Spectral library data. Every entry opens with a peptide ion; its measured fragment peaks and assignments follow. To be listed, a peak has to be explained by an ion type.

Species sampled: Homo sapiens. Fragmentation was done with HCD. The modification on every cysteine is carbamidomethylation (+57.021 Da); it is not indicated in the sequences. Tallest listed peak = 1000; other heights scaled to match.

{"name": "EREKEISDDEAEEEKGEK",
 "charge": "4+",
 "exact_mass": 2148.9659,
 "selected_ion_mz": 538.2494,
 "mass": [102.055, 129.102, 130.086, 147.113, 286.151, 318.093, 327.665, 333.177, 336.669, 460.223, 461.272, 494.242, 543.289, 551.755, 582.252, 590.313, 644.335, 654.320, 672.332, 683.289, 719.356, 785.414, 848.399, 919.440],
 "y": [1000, 778, 298, 262, 74, 184, 378, 436, 238, 85, 275, 95, 363, 228, 86, 111, 69, 90, 260, 437, 280, 107, 288, 79],
 "ion": ["a1", "y1-H2O", "y1-NH3", "y1", "b2", "SDD internal", "b5-H2O 2+", "y3", "b5 2+", "y8 2+", "y4", "b8 2+", "b4", "b9 2+", "y10 2+", "y5", "a5", "b5-H2O", "b5", "y12 2+", "y6", "b6", "y7", "y8"]}
Estimated confidence: 99%

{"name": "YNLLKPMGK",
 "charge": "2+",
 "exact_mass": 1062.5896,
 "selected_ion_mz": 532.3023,
 "mass": [84.081, 86.097, 104.053, 129.102, 130.086, 136.076, 147.113, 186.123, 200.139, 204.134, 228.134, 229.100, 242.186, 250.119, 261.087, 278.113, 286.121, 335.174, 341.219, 391.197, 393.748, 414.216, 432.227, 442.257, 450.769, 523.789, 560.322, 673.406, 786.490, 883.501, 900.537],
 "y": [141, 431, 76, 262, 63, 1000, 97, 30, 80, 153, 57, 24, 35, 76, 118, 553, 24, 46, 34, 145, 53, 70, 564, 27, 105, 58, 189, 213, 205, 28, 92],
 "ion": ["imm. K-NH3", "imm. L/I", "imm. M", "y1-H2O", "y1-NH3", "imm. Y", "y1", "y2-H2O", "NL-CO internal", "y2", "NL internal", "PM internal", "LK internal", "a2", "b2-NH3", "b2", "PMG internal", "y3", "NLL internal", "b3", "y7 2+", "y4-H2O", "y4", "y8-NH3 2+", "y8 2+", "precursor-NH3 2+", "y5", "y6", "y7", "y8-NH3", "y8"]}
Estimated confidence: 99%

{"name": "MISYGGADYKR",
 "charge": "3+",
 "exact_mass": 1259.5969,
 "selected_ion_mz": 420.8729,
 "mass": [136.076, 173.129, 175.119, 193.096, 201.123, 217.137, 221.091, 223.107, 233.642, 245.132, 251.102, 278.112, 291.155, 301.114, 303.212, 308.123, 326.673, 355.184, 383.695, 465.227, 466.278, 508.743, 565.284, 581.304, 652.340, 709.362, 749.354, 766.382, 929.444, 1016.479],
 "y": [258, 25, 134, 20, 32, 737, 12, 821, 62, 74, 105, 12, 12, 19, 30, 31, 21, 61, 314, 199, 155, 295, 53, 117, 59, 154, 33, 1000, 93, 70],
 "ion": ["imm. Y", "IS-CO internal", "y1", "YG-CO internal", "IS internal", "a2", "YG internal", "SY-CO internal", "y3 2+", "b2", "SY internal", "YGG internal", "y4 2+", "GGAD internal", "y2", "SYG internal", "y5 2+", "y6 2+", "y7 2+", "y8 2+", "y3", "y9 2+", "y10 2+", "y4", "y5", "y6", "y7-NH3", "y7", "y8", "y9"]}
Estimated confidence: 99%

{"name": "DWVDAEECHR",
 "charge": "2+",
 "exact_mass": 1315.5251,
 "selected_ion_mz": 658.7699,
 "mass": [110.071, 159.077, 159.091, 175.119, 187.071, 187.106, 215.102, 274.118, 284.101, 295.151, 302.113, 312.178, 383.168, 458.683, 472.209, 499.210, 508.217, 516.213, 583.238, 587.242, 592.742, 601.251, 712.285, 730.292, 784.306, 801.329, 898.352, 899.332, 916.357, 998.405, 1015.425],
 "y": [36, 21, 68, 192, 12, 15, 41, 883, 213, 18, 1000, 59, 19, 77, 135, 22, 127, 36, 10, 18, 22, 224, 17, 227, 19, 438, 26, 67, 977, 29, 562],
 "ion": ["imm. H", "DA-CO internal", "imm. W", "y1", "DA internal", "VD-CO internal", "VD internal", "a2", "b2-H2O", "y2-NH3", "b2", "y2", "b3-H2O", "y7 2+", "y3", "y8-H2O 2+", "y8 2+", "b4", "y4-H2O", "b5", "y9-NH3 2+", "y4", "y5-H2O", "y5", "y6-NH3", "y6", "y7-H2O", "y7-NH3", "y7", "y8-NH3", "y8"]}
Estimated confidence: 99%

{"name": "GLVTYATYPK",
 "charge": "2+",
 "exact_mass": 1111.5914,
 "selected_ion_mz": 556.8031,
 "mass": [129.102, 130.086, 136.076, 143.118, 147.113, 171.113, 173.129, 183.113, 201.124, 226.155, 237.123, 244.166, 265.118, 270.180, 318.143, 336.154, 353.219, 371.225, 407.229, 437.202, 462.744, 499.218, 508.280, 561.303, 579.313, 742.375, 843.424, 942.490],
 "y": [331, 98, 456, 970, 277, 552, 190, 50, 326, 163, 124, 890, 114, 179, 118, 137, 44, 46, 295, 86, 46, 44, 180, 49, 420, 682, 1000, 342],
 "ion": ["y1-H2O", "y1-NH3", "imm. Y", "a2", "y1", "b2", "VT-CO internal", "VT-H2O internal", "VT internal", "y2-H2O", "TY-CO internal", "y2", "TY internal", "b3", "TYA-H2O internal", "TYA internal", "b4-H2O", "b4", "y3", "TYAT internal", "y8-H2O 2+", "YATY internal", "y4", "y5-H2O", "y5", "y6", "y7", "y8"]}
Estimated confidence: 99%